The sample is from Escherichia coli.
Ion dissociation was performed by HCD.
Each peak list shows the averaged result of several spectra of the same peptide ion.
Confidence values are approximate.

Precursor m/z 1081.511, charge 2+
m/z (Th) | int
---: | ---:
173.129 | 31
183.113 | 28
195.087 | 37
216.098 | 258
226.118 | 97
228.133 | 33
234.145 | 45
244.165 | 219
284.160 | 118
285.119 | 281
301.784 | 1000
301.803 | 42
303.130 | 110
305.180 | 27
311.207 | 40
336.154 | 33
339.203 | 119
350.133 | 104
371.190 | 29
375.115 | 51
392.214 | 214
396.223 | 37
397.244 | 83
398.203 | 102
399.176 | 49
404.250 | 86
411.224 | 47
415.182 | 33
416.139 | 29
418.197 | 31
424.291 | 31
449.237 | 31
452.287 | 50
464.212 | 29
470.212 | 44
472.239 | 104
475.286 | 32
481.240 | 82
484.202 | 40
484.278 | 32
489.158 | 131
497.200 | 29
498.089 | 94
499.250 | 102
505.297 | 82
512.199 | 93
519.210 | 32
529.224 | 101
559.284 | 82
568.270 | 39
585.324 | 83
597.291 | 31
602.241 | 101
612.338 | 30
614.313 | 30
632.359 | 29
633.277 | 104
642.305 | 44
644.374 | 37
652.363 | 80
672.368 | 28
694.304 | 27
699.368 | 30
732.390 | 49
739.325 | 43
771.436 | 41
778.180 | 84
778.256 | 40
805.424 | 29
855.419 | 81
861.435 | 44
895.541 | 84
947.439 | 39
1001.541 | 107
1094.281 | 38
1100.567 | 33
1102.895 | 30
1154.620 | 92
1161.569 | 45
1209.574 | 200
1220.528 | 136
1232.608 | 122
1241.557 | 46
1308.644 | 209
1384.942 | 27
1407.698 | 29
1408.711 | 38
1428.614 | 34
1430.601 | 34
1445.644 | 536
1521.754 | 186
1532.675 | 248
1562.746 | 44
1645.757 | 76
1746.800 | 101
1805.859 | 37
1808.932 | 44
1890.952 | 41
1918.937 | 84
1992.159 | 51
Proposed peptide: SQSITLSPQGSENSLYAGHW - 0.99
Modified residues: none; Formula: C94H140N26O33; Share of listed intensity explained: 27%; Backbone bonds with an ion: 11 of 19; Source protein: HTH-type transcriptional regulator UlaR (ulaR, P0A9W0); Order not shown by the fragments: S1-Q2, P8-Q9, G10-E12, N13-L15, G18-W20
Assignments:
b2 216.098
b3-H2O 285.119
b3 303.130
b4-H2O 398.203
y3 399.176
y4 470.212
b5-H2O 499.250
b6-H2O 612.338
y5 633.277
b7-H2O 699.368
y8 947.439
y11 1220.528
y13-NH3 1428.614
y13 1445.644
y14 1532.675
y15 1645.757
y16 1746.800